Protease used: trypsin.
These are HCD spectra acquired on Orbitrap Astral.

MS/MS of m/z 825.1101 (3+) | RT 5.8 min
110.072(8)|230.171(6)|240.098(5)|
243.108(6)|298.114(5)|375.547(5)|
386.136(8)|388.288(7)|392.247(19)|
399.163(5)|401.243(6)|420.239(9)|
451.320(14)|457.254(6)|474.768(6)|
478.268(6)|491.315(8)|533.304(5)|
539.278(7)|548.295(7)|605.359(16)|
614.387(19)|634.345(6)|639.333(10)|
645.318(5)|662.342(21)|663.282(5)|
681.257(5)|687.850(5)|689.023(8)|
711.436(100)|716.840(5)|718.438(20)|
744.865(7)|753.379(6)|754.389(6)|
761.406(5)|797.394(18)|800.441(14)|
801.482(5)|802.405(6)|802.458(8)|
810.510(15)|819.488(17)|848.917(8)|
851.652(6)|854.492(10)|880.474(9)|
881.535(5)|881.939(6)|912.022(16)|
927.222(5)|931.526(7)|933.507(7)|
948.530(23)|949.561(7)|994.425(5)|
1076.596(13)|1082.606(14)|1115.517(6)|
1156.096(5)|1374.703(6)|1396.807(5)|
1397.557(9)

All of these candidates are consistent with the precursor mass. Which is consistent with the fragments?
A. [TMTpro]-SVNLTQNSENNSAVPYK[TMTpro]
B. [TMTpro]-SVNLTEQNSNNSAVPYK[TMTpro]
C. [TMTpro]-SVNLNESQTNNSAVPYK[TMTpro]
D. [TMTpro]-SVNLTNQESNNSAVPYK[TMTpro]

B, i.e. [TMTpro]-SVNLTEQNSNNSAVPYK[TMTpro].

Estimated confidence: 0.99
Peak labels: internal-QN = 243.108, b(1) = 392.247, y(1) = 451.320, b(2) = 491.315, y(7)-17^2 = 533.304, b(3) = 605.359, y(2) = 614.387, y(3) = 711.436, b(4) = 718.438, y(11)-18^2 = 754.389, b(5)-18 = 801.482, b(5)-17 = 802.458, y(4) = 810.510, b(5) = 819.488, y(5) = 881.535, b(6) = 948.530, b(7) = 1076.596, y(7) = 1082.606, b(10)-17 = 1374.703